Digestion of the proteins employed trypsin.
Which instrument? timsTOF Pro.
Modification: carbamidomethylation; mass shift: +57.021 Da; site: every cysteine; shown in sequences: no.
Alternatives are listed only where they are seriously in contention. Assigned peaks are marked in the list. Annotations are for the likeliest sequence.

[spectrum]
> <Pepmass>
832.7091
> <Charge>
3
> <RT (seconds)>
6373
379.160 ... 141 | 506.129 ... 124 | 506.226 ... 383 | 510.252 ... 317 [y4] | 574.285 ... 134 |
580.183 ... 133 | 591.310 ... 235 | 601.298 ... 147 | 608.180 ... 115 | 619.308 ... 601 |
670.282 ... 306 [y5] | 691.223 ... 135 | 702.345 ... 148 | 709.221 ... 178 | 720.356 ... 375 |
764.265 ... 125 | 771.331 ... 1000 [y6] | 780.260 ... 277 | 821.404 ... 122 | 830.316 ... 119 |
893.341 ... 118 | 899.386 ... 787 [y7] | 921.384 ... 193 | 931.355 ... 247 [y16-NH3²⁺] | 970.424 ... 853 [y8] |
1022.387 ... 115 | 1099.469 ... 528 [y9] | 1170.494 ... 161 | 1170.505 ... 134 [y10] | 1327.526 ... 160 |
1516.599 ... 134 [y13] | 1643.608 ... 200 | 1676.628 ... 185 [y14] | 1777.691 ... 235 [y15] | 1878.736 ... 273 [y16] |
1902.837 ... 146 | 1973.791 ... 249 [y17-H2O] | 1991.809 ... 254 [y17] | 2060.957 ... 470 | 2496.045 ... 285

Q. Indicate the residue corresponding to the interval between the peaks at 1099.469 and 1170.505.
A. Gap 71.036: alanine (A), residue mass 71.037.

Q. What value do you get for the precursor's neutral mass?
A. In daltons, 2495.105, from (m/z − 1.00728) × 3.

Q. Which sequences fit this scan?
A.
#1 GYGKVLTTCCGEAEAQTCFDTK, 0.90